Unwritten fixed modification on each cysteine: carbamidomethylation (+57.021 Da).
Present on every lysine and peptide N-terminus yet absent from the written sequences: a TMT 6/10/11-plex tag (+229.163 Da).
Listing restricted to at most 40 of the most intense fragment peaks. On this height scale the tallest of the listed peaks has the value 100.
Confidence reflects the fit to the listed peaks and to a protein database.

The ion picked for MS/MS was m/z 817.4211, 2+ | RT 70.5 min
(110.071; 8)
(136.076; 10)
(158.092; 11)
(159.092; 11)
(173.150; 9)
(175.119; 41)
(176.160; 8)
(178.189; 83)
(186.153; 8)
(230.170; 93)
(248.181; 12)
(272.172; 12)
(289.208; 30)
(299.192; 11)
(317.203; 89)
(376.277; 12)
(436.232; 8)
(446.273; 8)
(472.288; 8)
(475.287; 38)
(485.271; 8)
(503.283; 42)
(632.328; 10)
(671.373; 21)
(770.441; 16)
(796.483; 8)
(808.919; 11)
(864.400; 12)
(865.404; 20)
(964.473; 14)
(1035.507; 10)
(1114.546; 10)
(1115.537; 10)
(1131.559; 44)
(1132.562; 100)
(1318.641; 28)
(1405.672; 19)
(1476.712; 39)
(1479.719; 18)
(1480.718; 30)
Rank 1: SWPAVGNCSSALR (prob. 99%)
Elemental formula: C67[13C]4H113N20[15N]O21S
Mass error: +1.9 ppm
Intensity explained: 47%
Bonds covered: 6 of 12
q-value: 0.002
From protein: Hemopexin (HPX, P02790)
Protein positions: 181-193
What each peak is:
(110.071; 8) none
(136.076; 10) none
(158.092; 11) y1-NH3
(159.092; 11) immonium W
(173.150; 9) none
(175.119; 41) y1
(176.160; 8) none
(178.189; 83) none
(186.153; 8) none
(230.170; 93) cleaved tag
(248.181; 12) none
(272.172; 12) none
(289.208; 30) a1
(299.192; 11) none
(317.203; 89) b1
(376.277; 12) none
(436.232; 8) none
(446.273; 8) y4
(472.288; 8) none
(475.287; 38) a2
(485.271; 8) b2-H2O
(503.283; 42) b2
(632.328; 10) none
(671.373; 21) b4
(770.441; 16) b5
(796.483; 8) none
(808.919; 11) none
(864.400; 12) y8
(865.404; 20) none
(964.473; 14) none
(1035.507; 10) none
(1114.546; 10) none
(1115.537; 10) none
(1131.559; 44) y11
(1132.562; 100) none
(1318.641; 28) none
(1405.672; 19) none
(1476.712; 39) none
(1479.719; 18) none
(1480.718; 30) none

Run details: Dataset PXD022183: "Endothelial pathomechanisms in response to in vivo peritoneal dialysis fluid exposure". Sample: Homo sapiens. Micro-dissected arteriolar rings lysed in urea/thiourea/CHAPS buffer, FASP tryptic digestion, TMT 10-plex labelling, pooled, high-pH reverse-phase offline fractionation, low-pH nano-LC-MS/MS with data-dependent top-15 HCD on Orbitrap. The proteins had been digested by trypsin. How were the spectra acquired? On Q Exactive, using HCD.